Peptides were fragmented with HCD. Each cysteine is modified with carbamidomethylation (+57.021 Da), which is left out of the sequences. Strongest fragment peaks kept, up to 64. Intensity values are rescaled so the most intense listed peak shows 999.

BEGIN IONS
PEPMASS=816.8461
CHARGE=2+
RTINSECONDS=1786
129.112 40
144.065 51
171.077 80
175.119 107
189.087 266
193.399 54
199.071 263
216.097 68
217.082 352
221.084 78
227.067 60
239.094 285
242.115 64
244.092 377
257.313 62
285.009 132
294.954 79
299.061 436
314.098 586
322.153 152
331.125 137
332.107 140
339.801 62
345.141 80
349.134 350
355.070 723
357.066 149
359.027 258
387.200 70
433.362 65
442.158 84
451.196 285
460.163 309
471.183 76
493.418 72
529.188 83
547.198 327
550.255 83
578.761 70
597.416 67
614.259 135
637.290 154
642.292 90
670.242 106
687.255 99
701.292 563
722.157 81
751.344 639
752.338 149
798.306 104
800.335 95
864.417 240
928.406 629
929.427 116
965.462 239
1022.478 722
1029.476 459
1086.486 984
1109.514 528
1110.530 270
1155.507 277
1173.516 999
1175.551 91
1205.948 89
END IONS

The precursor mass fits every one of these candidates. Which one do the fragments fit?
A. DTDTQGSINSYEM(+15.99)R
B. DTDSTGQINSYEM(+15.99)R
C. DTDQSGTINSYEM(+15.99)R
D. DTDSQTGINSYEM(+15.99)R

C, namely DTDQSGTINSYEM(+15.99)R. b and y ion matches: 8 for A, 8 for B, 13 for C and 10 for D.

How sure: firm
Annotation: 129.112 (Imm-R) | 175.119 (y1+) | 189.087 (a2+) | 199.071 (b2-H2O+) | 216.097 (int. QS) | 217.082 (b2+) | 244.092 (int. DQ) | 314.098 (b3-H2O+) | 322.153 (y2+) | 331.125 (int. DQS) | 332.107 (b3+) | 345.141 (int. TDQ) | 387.200 (y3-CH4SO+) | 442.158 (b4-H2O+) | 451.196 (y3+) | 460.163 (b4+) | 529.188 (b5-H2O+) | 547.198 (b5+) | 614.259 (y4+) | 637.290 (y5-CH4SO+) | 642.292 (y11-H2O++) | 687.255 (b7-H2O+) | 701.292 (y5+) | 798.306 (y6-NH3+) | 800.335 (b8-H2O+) | 864.417 (y7-CH4SO+) | 928.406 (y7+) | 965.462 (y8-CH4SO+) | 1029.476 (y8+) | 1086.486 (y9+) | 1109.514 (y10-CH4SO+) | 1155.507 (y10-H2O+) | 1173.516 (y10+)